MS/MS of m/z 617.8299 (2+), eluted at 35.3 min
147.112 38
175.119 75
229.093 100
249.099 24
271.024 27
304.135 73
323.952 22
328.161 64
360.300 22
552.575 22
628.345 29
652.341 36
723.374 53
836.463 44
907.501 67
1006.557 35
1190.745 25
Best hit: NNVAIAVTYNR (99%)
Calculated mass: 1233.6466 Da
Explained intensity: 58%
Organism: Bos taurus
Neutral mass: 1233.645 Da
Peak assignments: b2+ (229.093), y1+ (175.119), y8+ (907.501), b3+ (328.161), y6+ (723.374), y7+ (836.463), y5+ (652.341)

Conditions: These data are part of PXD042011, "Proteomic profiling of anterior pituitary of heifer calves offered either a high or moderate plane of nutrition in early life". Species: Bos taurus. The sample: material: anterior pituitary; treatment: high plane of nutrition; time: 21 weeks of age. Proteolysis: trypsin. Mass spectrometer Q Exactive HF, fragmentation HCD.